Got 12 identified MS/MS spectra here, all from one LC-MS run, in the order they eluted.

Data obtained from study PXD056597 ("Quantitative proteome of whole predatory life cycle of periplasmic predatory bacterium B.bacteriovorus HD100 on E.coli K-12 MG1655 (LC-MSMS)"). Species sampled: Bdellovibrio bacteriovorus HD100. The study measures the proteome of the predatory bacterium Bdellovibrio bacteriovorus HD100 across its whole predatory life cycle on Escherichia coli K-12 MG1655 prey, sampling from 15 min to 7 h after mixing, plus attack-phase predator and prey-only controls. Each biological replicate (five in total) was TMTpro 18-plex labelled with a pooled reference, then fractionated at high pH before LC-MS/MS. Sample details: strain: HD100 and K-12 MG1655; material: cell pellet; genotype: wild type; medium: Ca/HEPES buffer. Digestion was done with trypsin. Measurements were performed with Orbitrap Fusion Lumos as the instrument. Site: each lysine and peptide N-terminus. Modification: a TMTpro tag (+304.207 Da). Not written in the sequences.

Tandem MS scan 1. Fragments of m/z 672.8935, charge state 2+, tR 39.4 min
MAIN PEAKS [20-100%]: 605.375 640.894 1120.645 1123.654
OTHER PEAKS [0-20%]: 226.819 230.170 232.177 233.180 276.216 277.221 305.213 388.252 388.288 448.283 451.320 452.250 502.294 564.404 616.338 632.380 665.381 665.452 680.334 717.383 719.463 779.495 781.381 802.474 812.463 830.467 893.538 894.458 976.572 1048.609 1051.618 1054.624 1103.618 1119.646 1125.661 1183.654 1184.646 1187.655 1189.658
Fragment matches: 305.21 -> intact tag, 451.32 -> y1, 452.25 -> b1, 564.40 -> y2, 616.34 -> b4-CH4SO, 640.89 -> precursor-CH4SO(2+), 665.45 -> y3, 680.33 -> b4, 717.38 -> b5-CH4SO, 781.38 -> b5, 830.47 -> b6-CH4SO, 893.54 -> y6
Proposed sequence: M(ox)GNGTIK
Reliability: good
Precursor mass error: -0.3 ppm
Measured neutral mass: 1343.772 Da

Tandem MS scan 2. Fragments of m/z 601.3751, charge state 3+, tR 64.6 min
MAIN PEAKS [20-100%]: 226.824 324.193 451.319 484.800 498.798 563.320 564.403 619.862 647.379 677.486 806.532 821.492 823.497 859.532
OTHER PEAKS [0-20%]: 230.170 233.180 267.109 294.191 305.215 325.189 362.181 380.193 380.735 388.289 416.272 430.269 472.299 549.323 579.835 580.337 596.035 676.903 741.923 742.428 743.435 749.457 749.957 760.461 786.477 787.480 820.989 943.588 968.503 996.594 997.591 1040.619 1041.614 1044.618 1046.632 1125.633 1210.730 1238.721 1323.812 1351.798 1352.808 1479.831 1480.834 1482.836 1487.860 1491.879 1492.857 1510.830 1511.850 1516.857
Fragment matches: 267.11 -> int(HE), 305.22 -> intact tag, 324.19 -> b3(2+), 362.18 -> int(HEI-H2O), 380.19 -> int(HEI), 380.74 -> b4(2+), 430.27 -> b5(2+), 451.32 -> y1, 472.30 -> y5(2+), 498.80 -> b6(2+), 563.32 -> b7(2+), 564.40 -> y2, 619.86 -> b8(2+), 647.38 -> b3, 677.49 -> y3, 743.44 -> b4-NH3, 760.46 -> b4, 806.53 -> y4, 859.53 -> b5, 943.59 -> y5, 996.59 -> b6, 997.59 -> b6 M+1, 1125.63 -> b7, 1238.72 -> b8, 1323.81 -> a9, 1351.80 -> b9, 1352.81 -> b9 M+1
Proposed sequence: RADLVHEILK
Reliability: firm
Precursor mass error: -2.0 ppm
Species: Bdellovibrio bacteriovorus
Measured neutral mass: 1801.103 Da

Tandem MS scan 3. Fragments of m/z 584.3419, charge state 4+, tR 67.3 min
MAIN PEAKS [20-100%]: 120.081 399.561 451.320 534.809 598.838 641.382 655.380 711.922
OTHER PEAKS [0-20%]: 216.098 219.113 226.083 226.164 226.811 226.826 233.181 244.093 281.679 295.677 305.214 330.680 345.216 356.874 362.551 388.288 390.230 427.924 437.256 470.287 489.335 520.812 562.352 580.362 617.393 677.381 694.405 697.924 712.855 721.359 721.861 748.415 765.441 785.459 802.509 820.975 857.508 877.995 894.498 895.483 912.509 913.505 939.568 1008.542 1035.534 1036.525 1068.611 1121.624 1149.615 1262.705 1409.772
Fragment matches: 120.08 -> imm(F), 216.10 -> int(NE-CO), 219.11 -> int(FA), 226.08 -> int(NE-H2O), 226.16 -> y1(2+), 244.09 -> int(NE), 281.68 -> y2-H2O(2+), 305.21 -> intact tag, 345.22 -> b3(2+), 356.87 -> b6(3+), 399.56 -> b7(3+), 437.26 -> b8(3+), 451.32 -> y1, 470.29 -> b5(2+), 534.81 -> b6(2+), 562.35 -> y2-H2O, 580.36 -> y2, 598.84 -> b7(2+), 655.38 -> b8(2+), 677.38 -> y3-NH3, 694.41 -> y3, 711.92 -> b9(2+), 748.42 -> y4-NH3, 765.44 -> y4, 785.46 -> b10(2+), 802.51 -> b4, 820.98 -> b11(2+), 878.00 -> b12(2+), 894.50 -> y5-H2O, 895.48 -> y5-NH3, 912.51 -> y5, 913.51 -> y5 M+1, 939.57 -> b5, 1068.61 -> b6
Proposed sequence: IRDLHEQLLFANEK
Reliability: firm
Precursor mass error: +1.4 ppm
Species: Bdellovibrio bacteriovorus
Measured neutral mass: 2333.338 Da

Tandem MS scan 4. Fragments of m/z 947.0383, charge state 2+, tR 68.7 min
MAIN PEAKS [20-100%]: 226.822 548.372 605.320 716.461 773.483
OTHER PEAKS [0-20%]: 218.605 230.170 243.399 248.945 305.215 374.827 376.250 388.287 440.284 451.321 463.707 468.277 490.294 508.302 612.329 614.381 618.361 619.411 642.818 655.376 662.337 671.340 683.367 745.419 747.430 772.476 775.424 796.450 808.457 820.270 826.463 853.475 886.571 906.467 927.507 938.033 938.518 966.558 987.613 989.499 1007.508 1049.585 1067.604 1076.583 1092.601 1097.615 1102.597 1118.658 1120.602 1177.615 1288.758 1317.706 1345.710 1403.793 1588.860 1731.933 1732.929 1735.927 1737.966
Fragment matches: 305.22 -> intact tag, 440.28 -> a1, 451.32 -> y1, 468.28 -> b1, 612.33 -> b3, 614.38 -> y2, 655.38 -> a4, 683.37 -> b4, 796.45 -> b5, 808.46 -> y4-H2O, 826.46 -> y4, 853.48 -> b6, 927.51 -> y5, 938.03 -> precursor-H2O(2+), 938.52 -> precursor-NH3(2+), 966.56 -> b7, 1049.59 -> b8-H2O, 1067.60 -> b8, 1097.62 -> y7
Proposed sequence: YGSAIGLTPDYK
Reliability: firm
Precursor mass error: +4.2 ppm
Species: Bdellovibrio bacteriovorus
Measured neutral mass: 1892.062 Da

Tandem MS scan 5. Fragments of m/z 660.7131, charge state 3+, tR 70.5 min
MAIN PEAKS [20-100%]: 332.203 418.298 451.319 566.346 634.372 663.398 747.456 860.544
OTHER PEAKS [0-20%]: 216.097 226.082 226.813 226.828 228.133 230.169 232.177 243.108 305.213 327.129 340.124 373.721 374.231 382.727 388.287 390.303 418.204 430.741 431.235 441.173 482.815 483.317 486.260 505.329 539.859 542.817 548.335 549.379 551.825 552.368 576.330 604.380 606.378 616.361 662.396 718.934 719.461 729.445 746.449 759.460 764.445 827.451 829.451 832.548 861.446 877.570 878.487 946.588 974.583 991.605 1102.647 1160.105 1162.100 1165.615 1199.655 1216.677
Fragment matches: 216.10 -> int(NT), 228.13 -> int(LN), 243.11 -> int(NQ), 305.21 -> intact tag, 332.20 -> y3(2+), 373.72 -> y4-H2O(2+), 382.73 -> y4(2+), 390.30 -> a1, 418.30 -> b1, 430.74 -> y5-H2O(2+), 431.24 -> y5-NH3(2+), 451.32 -> y1, 505.33 -> b2, 548.34 -> y2-H2O, 566.35 -> y2, 606.38 -> a3, 616.36 -> b3-H2O, 634.37 -> b3, 663.40 -> y3, 719.46 -> a4, 729.45 -> b4-H2O, 747.46 -> b4, 764.45 -> y4, 832.55 -> a5, 860.54 -> b5, 878.49 -> y5, 946.59 -> a6, 974.58 -> b6, 1102.65 -> b7, 1199.66 -> b8-NH3, 1216.68 -> b8
Proposed sequence: ISEILNQNTPDK
Reliability: firm
Precursor mass error: -0.5 ppm
Species: Bdellovibrio bacteriovorus
Measured neutral mass: 1979.117 Da

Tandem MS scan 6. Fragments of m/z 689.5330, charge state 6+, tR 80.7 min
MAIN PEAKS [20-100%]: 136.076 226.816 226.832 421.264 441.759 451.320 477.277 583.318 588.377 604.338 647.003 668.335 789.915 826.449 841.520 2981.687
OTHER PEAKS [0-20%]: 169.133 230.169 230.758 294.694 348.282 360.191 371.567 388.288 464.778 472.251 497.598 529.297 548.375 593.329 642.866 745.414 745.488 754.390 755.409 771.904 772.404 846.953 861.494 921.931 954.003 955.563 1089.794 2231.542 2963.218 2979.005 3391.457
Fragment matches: 136.08 -> imm(Y), 294.69 -> y2(2+), 360.19 -> int(PVY), 421.26 -> y5(2+), 441.76 -> b6(2+), 451.32 -> y1, 464.78 -> y6(2+), 477.28 -> b7(2+), 529.30 -> y7(2+), 583.32 -> b9(2+), 588.38 -> y2, 593.33 -> y8(2+), 642.87 -> y9(2+), 754.39 -> b13(2+), 789.92 -> b14(2+), 841.52 -> y5
Proposed sequence: AIHAGQAPDPSTGAIMTPVYLTSTYVQESPGVHK
Reliability: good
Precursor mass error: -1.3 ppm
Species: Bdellovibrio bacteriovorus
Measured neutral mass: 4131.154 Da

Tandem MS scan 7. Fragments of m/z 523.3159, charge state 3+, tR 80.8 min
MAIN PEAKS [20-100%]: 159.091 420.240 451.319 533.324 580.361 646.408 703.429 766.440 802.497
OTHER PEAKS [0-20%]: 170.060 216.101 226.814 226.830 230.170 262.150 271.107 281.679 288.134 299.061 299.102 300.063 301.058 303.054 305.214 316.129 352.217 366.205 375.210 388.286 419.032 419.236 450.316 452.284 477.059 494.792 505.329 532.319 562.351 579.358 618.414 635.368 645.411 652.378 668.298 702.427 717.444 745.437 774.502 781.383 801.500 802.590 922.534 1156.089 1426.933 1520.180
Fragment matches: 159.09 -> imm(W), 281.68 -> y2-H2O(2+), 288.13 -> int(WE-CO), 305.21 -> intact tag, 316.13 -> int(WE), 375.21 -> y3-NH3(2+), 420.24 -> b1, 451.32 -> y1, 505.33 -> a2, 533.32 -> b2, 562.35 -> y2-H2O, 580.36 -> y2, 618.41 -> a3, 646.41 -> b3, 703.43 -> b4, 766.44 -> y3, 774.50 -> a5, 802.50 -> b5, 922.53 -> y5
Proposed sequence: DLIGVWEK
Reliability: firm
Precursor mass error: -0.5 ppm
Species: Bdellovibrio bacteriovorus
Measured neutral mass: 1566.926 Da

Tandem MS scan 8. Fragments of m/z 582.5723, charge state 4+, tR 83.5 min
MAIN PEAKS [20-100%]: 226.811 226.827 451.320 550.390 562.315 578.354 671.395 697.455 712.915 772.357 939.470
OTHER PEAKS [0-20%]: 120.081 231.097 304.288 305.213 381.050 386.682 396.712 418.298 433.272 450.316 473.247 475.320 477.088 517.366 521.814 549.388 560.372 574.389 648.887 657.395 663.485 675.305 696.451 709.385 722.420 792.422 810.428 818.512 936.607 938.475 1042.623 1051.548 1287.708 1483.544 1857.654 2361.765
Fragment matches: 305.21 -> intact tag, 386.68 -> y7(2+), 473.25 -> y4, 521.81 -> b6(2+), 578.35 -> b7(2+), 671.40 -> b8(2+), 675.31 -> y6, 712.92 -> b9-H2O(2+), 772.36 -> y7, 1042.62 -> b6
Proposed sequence: RIPELELWTLPSDNSPR
Reliability: good
Precursor mass error: -0.2 ppm
Species: Bdellovibrio bacteriovorus
Measured neutral mass: 2326.260 Da

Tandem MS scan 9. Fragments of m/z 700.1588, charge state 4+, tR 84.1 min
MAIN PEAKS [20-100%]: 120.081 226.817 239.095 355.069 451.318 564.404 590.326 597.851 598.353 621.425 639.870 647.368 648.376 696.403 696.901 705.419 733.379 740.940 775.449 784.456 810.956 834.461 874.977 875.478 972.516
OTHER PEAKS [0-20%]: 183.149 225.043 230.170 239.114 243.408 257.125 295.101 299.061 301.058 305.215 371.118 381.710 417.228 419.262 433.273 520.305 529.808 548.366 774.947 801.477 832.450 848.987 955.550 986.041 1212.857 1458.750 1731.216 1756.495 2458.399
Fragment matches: 120.08 -> imm(F), 305.22 -> intact tag, 451.32 -> y1, 520.31 -> b2, 564.40 -> y2, 590.33 -> b8(2+), 621.43 -> y3, 647.37 -> y9(2+), 696.40 -> b10(2+), 696.90 -> b10(2+) M+1, 801.48 -> y12-NH3(2+), 874.98 -> b13(2+), 875.48 -> b13(2+) M+1, 955.55 -> b6
Proposed sequence: SQPPLQHSIVLDEPIAFGIK
Reliability: good
Precursor mass error: +0.9 ppm
Species: Bdellovibrio bacteriovorus
Measured neutral mass: 2796.606 Da

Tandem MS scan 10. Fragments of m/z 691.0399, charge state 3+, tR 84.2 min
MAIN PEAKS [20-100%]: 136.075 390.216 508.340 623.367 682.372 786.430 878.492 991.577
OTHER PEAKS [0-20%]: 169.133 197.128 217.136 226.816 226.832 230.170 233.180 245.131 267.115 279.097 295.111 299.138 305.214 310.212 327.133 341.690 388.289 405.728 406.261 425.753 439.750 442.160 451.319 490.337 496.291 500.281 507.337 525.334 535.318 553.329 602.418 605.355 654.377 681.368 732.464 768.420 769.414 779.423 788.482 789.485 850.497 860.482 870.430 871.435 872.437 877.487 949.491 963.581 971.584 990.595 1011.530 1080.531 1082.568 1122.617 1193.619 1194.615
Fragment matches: 136.08 -> imm(Y), 169.13 -> int(PV-CO), 197.13 -> int(PV), 217.14 -> int(IM-CO), 245.13 -> int(IM), 267.12 -> int(MY-CO), 279.10 -> int(YD), 295.11 -> int(MY), 299.14 -> int(YY-CO), 305.21 -> intact tag, 310.21 -> int(PVI), 327.13 -> int(YY), 406.26 -> b1, 442.16 -> int(YYD), 451.32 -> y1, 508.34 -> y2, 525.33 -> a2, 535.32 -> b2-H2O, 553.33 -> b2, 605.36 -> y3-H2O, 623.37 -> y3, 654.38 -> a3, 682.37 -> b3, 768.42 -> y4-H2O, 779.42 -> b4, 786.43 -> y4, 850.50 -> a5, 860.48 -> b5-H2O, 878.49 -> b5, 949.49 -> y5, 963.58 -> a6, 991.58 -> b6, 1080.53 -> y6, 1122.62 -> b7, 1193.62 -> y7, 1194.62 -> y7 M+1
Proposed sequence: TFEPVIMYYDGK
Reliability: firm
Precursor mass error: -0.7 ppm
Species: Bdellovibrio bacteriovorus
Measured neutral mass: 2070.098 Da

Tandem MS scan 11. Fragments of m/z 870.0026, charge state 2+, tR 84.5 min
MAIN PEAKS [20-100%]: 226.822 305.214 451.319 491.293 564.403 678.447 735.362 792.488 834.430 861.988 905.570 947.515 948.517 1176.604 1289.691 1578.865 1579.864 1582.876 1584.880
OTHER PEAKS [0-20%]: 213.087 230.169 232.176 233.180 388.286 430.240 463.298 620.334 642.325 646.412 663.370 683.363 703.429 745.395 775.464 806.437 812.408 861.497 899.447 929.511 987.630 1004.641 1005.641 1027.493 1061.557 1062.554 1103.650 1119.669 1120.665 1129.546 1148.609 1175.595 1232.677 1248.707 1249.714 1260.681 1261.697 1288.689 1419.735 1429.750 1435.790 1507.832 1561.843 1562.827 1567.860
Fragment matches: 305.21 -> intact tag, 451.32 -> y1, 463.30 -> a1, 491.29 -> b1, 564.40 -> y2, 620.33 -> b2, 678.45 -> y3, 735.36 -> b3, 775.46 -> y4-NH3, 792.49 -> y4, 806.44 -> a4, 834.43 -> b4, 905.57 -> y5, 929.51 -> b5-H2O, 947.52 -> b5, 948.52 -> b5 M+1, 1004.64 -> y6, 1061.56 -> b6, 1119.67 -> y7, 1175.60 -> b7, 1248.71 -> y8, 1260.68 -> a8, 1288.69 -> b8
Proposed sequence: WEDVLNNIK
Reliability: good
Precursor mass error: -0.2 ppm
Species: Bdellovibrio bacteriovorus
Measured neutral mass: 1737.991 Da

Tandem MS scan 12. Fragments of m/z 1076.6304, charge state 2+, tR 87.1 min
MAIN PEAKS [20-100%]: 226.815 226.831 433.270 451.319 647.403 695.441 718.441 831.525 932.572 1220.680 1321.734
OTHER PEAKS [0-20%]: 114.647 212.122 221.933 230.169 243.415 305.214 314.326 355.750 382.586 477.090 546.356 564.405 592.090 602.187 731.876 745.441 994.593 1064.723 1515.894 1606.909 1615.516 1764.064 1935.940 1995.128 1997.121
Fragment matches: 305.21 -> intact tag, 433.27 -> b1, 451.32 -> y1, 546.36 -> b2, 564.41 -> y2, 647.40 -> b3, 695.44 -> y3, 718.44 -> b4, 831.53 -> b5, 932.57 -> b6, 994.59 -> y6, 1220.68 -> y8, 1321.73 -> y9, 1606.91 -> y12
Proposed sequence: QITAITPEALDMLK
Reliability: firm
Precursor mass error: -0.4 ppm
Species: Bdellovibrio bacteriovorus
Measured neutral mass: 2151.246 Da